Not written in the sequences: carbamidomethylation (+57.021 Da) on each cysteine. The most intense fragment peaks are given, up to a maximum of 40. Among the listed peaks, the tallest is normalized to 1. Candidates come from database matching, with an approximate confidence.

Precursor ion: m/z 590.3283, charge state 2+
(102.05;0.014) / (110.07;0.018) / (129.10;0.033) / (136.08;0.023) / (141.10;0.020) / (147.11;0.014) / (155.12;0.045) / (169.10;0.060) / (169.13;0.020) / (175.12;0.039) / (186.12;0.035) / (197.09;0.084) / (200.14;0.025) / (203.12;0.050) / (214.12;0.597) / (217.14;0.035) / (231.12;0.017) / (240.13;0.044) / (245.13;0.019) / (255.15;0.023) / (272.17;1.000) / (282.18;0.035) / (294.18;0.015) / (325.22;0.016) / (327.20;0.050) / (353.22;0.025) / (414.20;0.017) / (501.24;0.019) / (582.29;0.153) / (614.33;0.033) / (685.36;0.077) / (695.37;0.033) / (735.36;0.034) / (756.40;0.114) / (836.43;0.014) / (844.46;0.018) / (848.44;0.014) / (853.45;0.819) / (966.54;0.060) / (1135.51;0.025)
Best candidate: VNLPAALNDPR (99%)
Elemental formula: C51H86N16O16; Cleavages seen: 8 of 10; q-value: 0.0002; Order taken from the database: V1-N2, N8-D9
Annotated peaks:
272.17,y2
853.45,y8
214.12,b2
582.29,PAALND internal
756.40,y7
197.09,b2-NH3
685.36,y6
966.54,y9
169.10,PA internal
327.20,b3
240.13,PAA internal
175.12,y1
282.18,LPA internal
186.12,a2
614.33,y5
353.22,LPAA internal
255.15,y2-NH3
141.10,PA-CO internal
501.24,y4
414.20,ALND internal
836.43,y8-NH3

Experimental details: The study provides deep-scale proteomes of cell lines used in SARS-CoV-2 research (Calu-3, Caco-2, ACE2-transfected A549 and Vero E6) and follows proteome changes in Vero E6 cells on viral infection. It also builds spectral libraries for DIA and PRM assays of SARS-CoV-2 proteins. Digested with trypsin. Spectra were acquired on Orbitrap Fusion Lumos.